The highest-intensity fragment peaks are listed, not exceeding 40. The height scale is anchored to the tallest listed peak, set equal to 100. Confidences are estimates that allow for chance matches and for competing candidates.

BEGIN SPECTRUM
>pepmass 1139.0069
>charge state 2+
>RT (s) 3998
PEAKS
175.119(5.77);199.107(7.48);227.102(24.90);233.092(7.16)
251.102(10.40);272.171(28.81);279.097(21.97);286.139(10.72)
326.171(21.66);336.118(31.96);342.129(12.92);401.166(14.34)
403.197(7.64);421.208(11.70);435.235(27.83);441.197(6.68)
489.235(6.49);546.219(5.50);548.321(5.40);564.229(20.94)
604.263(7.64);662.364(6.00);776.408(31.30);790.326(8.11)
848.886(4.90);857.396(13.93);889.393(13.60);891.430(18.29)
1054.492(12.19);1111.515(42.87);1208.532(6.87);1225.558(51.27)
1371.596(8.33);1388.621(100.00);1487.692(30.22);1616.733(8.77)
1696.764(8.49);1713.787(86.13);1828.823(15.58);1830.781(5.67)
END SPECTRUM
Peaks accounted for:
175.119	y(1)
199.107	internal-PE-CO
227.102	internal-PE
251.102	a(2)
272.171	y(2)
279.097	b(2)
286.139	internal-DGL
326.171	internal-LDP
336.118	b(3)
342.129	internal-DPE
401.166	internal-DGLD
435.235	y(3)
441.197	internal-DPEV
489.235	internal-PEVY
546.219	b(5)-H2O
548.321	y(4)
564.229	b(5)
662.364	y(5)
776.408	y(6)
790.326	b(7)
848.886	y(14)-NH3(2+)
857.396	y(14)(2+)
889.393	b(8)
891.430	y(7)
1054.492	y(8)
1111.515	y(9)
1208.532	y(10)-NH3
1225.558	y(10)
1371.596	y(11)-NH3
1388.621	y(11)
1487.692	y(12)
1616.733	y(13)
1696.764	y(14)-NH3
1713.787	y(14)
1828.823	y(15)
ID: YDGLDPEVYNGYDNNIYPR
Probability correct: 99%
Molecular formula: C102H141N25O35
Calculated monoisotopic mass: 2276.0022 Da
Bonds covered: 17 of 18
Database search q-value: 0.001
Protein: Outer membrane protein (PBR_0332, D8DXY3)
Order taken from the database: Y1-D2

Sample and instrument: Sample source (organism): Segatella baroniae B14. Sample conditions: strain: B14; material: cells; medium: M2-B. Enzyme: trypsin. Fragment spectra were generated by HCD and measured on Q Exactive HF.